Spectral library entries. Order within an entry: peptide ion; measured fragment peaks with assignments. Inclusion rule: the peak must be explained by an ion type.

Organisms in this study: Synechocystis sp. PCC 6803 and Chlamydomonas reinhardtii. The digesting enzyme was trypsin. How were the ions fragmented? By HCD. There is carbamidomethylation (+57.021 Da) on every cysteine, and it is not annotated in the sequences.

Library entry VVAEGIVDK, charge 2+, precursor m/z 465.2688
[129.102,100] = y1-H2O; [147.112,16] = y1
[171.149,82] = a2; [199.144,33] = b2
[262.139,35] = y2; [343.197,12] = y3-H2O
[361.206,25] = y3; [531.312,21] = y5
[660.353,14] = y6; [731.389,86] = y7
[830.459,12] = y8
Probability correct: 0.99

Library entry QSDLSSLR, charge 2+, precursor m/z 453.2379
[158.092,3] = y1-NH3; [175.119,21] = y1
[183.112,3] = int LS-H2O; [188.103,6] = a2
[198.087,10] = b2-H2O; [199.071,8] = b2-NH3
[201.123,13] = int LS; [216.097,6] = b2
[271.174,5] = y2-NH3; [288.202,4] = y2
[313.114,16] = b3-H2O; [314.098,5] = b3-NH3
[358.209,3] = y3-NH3; [375.234,25] = y3
[426.200,3] = b4-H2O; [444.231,66] = precursor-H2O²⁺
[462.266,100] = y4; [514.210,2] = b5-NH3
[575.350,31] = y5; [600.260,2] = b6-H2O
[690.376,43] = y6; [759.405,3] = y7-H2O
[777.406,26] = y7
Probability correct: 0.99

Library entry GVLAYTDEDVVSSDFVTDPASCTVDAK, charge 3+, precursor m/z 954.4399
[120.081,66] = imm(F); [157.096,15] = b2
[218.149,13] = y2; [270.181,31] = b3
[272.087,14] = int SSD-H2O; [290.098,14] = int SSD
[333.176,13] = y3; [341.217,19] = b4
[432.246,13] = y4; [474.723,18] = y9²⁺
[504.278,13] = b5; [533.289,15] = y5
[693.322,11] = y6; [780.356,25] = y7
[948.441,100] = y9; [964.418,16] = b9
[1063.477,48] = b10; [1162.555,13] = b11
[1164.517,50] = y11
Probability correct: 0.99

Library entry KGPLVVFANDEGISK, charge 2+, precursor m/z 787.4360
[129.102,49] = y1-H2O; [147.113,13] = y1
[155.081,12] = int GP; [183.149,17] = int PL-CO
[211.143,22] = int PL; [216.134,17] = y2-H2O
[234.144,84] = y2; [268.165,28] = int GPL
[310.212,24] = int PLV; [367.233,21] = int GPLV
[404.249,26] = y4; [467.333,34] = a5
[495.329,36] = b5; [533.291,27] = y5
[566.401,10] = a6; [594.397,35] = b6
[694.873,25] = y13²⁺; [741.466,10] = b7
[762.361,20] = y7; [778.426,16] = precursor-H2O²⁺
[833.397,37] = y8; [980.464,70] = y9
[1041.568,32] = b10; [1079.533,100] = y10
[1178.598,47] = y11; [1227.635,42] = b12
[1340.712,27] = b13; [1427.744,18] = b14
[1445.760,18] = y14; [1446.765,25] = y14 13C
Probability correct: 0.99

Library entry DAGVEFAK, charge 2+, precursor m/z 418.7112
[120.081,8] = imm(F); [129.102,24] = y1-H2O
[147.113,11] = y1; [157.096,10] = int GV
[159.076,100] = a2; [187.071,18] = b2
[218.150,17] = y2; [244.092,11] = b3
[286.140,11] = int GVE; [365.218,16] = y3
[494.262,11] = y4; [593.330,11] = y5
[650.349,50] = y6
Probability correct: 0.99